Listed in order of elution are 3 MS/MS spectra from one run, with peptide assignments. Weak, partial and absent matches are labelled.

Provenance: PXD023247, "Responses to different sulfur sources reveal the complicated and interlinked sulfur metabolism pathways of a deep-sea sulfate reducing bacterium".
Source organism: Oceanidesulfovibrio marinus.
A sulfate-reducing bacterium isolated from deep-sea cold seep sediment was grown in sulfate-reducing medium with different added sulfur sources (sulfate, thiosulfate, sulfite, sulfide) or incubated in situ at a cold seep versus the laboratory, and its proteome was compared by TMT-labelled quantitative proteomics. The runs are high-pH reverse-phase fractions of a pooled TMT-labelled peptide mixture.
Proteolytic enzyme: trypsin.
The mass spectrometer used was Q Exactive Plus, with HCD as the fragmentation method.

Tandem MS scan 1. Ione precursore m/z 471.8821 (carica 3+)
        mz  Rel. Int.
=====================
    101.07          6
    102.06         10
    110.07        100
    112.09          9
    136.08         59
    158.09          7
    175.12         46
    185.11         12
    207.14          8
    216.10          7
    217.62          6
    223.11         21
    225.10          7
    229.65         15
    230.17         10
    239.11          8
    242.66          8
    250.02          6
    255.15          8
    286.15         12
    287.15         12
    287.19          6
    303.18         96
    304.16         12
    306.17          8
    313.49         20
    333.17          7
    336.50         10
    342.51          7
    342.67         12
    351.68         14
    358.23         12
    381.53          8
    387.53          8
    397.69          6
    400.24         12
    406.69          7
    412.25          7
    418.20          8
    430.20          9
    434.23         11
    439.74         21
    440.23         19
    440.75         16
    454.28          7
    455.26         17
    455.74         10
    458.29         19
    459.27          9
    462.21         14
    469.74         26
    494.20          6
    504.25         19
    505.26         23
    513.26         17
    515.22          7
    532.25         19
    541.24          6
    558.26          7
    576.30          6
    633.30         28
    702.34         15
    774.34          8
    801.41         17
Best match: (+229.16)-GM(+15.99)AASEQGM(+15.99)DR
Conf.: high, 90%
Share of listed intensity explained: 16%
Matched peaks:
- y1, 175.12
- y4, 494.20
- b1, 287.19
- b2, 434.23
- b3, 505.26
- b4, 576.30
- y1-NH3, 158.09
- y4-CH4SO, 430.20
- y5-CH4SO, 558.26
- y7-CH4SO, 774.34
- imm Q, 101.07
- imm E, 102.06
- imm R-NH3, 112.09
- cleaved tag, 230.17

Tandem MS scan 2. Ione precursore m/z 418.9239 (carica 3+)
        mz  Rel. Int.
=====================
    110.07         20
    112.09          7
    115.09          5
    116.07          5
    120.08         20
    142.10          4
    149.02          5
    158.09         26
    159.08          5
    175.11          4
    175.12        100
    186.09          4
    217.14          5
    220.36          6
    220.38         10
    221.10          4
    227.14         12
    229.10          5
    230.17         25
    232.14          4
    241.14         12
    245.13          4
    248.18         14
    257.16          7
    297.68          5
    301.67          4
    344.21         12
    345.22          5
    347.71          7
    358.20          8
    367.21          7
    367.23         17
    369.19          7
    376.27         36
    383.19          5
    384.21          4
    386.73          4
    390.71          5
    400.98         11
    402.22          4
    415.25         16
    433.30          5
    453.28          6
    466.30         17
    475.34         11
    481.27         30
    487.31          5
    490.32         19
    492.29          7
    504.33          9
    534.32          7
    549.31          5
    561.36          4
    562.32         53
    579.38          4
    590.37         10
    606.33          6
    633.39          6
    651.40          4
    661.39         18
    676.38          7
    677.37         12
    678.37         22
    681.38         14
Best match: (+229.16)-NHLADVK(+229.16)
Conf.: high, 85%
Close rivals: other [very low, 15%]
Share of listed intensity explained: 23%
Matched peaks:
- y1, 376.27
- y2, 475.34
- y3, 590.37
- b1, 344.21
- b2, 481.27
- b2++, 241.14
- b3++, 297.68
- b5++, 390.71
- a2, 453.28
- imm H, 110.07
- cleaved tag, 230.17

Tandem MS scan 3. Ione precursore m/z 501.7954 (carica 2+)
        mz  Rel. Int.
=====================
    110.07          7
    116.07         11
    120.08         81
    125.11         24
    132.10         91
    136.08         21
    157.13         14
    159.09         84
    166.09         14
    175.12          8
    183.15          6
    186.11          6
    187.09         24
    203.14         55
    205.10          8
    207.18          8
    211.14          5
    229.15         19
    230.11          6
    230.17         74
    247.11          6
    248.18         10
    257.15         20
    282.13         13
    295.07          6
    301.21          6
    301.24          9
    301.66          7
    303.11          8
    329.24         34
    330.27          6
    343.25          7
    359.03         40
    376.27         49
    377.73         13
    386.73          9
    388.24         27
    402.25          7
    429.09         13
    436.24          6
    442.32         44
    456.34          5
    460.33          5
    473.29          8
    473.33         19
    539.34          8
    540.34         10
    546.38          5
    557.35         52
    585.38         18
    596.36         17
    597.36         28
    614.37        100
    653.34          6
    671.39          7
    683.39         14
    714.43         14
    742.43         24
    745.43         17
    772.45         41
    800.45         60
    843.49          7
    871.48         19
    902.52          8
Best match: (+229.16)-VLDGWAL
Conf.: moderate, 80%
Close rivals: other [very low, 20%]
Matched peaks:
- y1, 132.10
- y2, 203.14
- b1, 329.24
- b2, 442.32
- b3, 557.35
- b4, 614.37
- b5, 800.45
- b6, 871.48
- b3-H2O, 539.34
- b4-H2O, 596.36
- a1, 301.24
- a5, 772.45
- a6, 843.49
- imm W, 159.09
- cleaved tag, 230.17